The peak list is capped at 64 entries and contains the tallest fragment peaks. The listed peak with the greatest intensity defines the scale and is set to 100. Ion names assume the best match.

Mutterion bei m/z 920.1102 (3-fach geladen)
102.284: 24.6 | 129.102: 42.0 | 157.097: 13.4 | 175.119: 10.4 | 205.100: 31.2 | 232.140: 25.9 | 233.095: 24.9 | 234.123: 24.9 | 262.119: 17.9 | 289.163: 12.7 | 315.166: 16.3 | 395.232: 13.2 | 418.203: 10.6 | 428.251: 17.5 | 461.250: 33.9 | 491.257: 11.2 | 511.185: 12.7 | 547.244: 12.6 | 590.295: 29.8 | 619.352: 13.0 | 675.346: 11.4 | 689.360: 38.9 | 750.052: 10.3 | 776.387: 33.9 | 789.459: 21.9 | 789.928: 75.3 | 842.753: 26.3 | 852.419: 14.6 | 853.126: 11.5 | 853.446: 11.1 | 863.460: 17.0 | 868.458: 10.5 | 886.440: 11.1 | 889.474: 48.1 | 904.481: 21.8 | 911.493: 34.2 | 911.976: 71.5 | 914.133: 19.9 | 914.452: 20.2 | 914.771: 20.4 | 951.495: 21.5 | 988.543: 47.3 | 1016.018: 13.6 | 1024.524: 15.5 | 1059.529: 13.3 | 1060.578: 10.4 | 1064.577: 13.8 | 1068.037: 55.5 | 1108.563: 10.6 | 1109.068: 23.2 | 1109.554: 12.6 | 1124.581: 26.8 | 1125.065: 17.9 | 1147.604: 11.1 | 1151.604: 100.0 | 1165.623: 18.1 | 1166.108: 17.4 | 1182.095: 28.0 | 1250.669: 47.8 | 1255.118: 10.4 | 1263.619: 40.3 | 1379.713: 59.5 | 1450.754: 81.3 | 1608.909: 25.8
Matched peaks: 175.119 (y1) | 205.100 (a2) | 233.095 (b2) | 315.166 (int. ISN) | 395.232 (y8++) | 491.257 (y5) | 511.185 (b4) | 619.352 (y6) | 789.459 (y8) | 842.753 (y24+++) | 853.446 (y17++) | 904.481 (y9) | 1024.524 (y20++) | 1059.529 (y21-NH3++) | 1060.578 (y11) | 1068.037 (y21++) | 1124.581 (y22++) | 1147.604 (y12) | 1182.095 (y23++) | 1255.118 (y24-NH3++) | 1263.619 (y24++)
Peptide call: TMYDISNNNRLMSASGVDGIKAGTSR (0.99)
Modified residues: none
Elemental formula: C112H188N36O41S2
Intensity explained: 26%
Neutral mass: 2757.309 Da
Stretches of unproven order: T1-M2, R10-A14, G16-V17, G19-I20, A22-S25
Apparently also in the isolation window: NFKAEVYVLTKEEGGR (2+), giving 232.140 (y2) | 262.119 (b2) | 289.163 (y3) | 418.203 (y4) | 461.250 (b4) | 547.244 (y5) | 590.295 (b5) | 675.346 (y6) | 689.360 (b6) | 776.387 (y7) | 852.419 (b7) | 889.474 (y8) | 951.495 (b8) | 988.543 (y9) | 1064.577 (b9) | 1151.604 (y10) | 1165.623 (b10) | 1250.669 (y11) | 1379.713 (y12) | 1450.754 (y13)

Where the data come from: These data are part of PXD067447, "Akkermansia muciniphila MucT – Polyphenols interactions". The specimen is from Akkermansia muciniphila ATCC BAA-835. Conditions of this sample: strain: MucT (ATCC BAA-835); material: cells; medium: basal medium; treatment: vehicle control; time: 21 h. Protease used: trypsin. Instrument and fragmentation method: Orbitrap Exploris 480, HCD.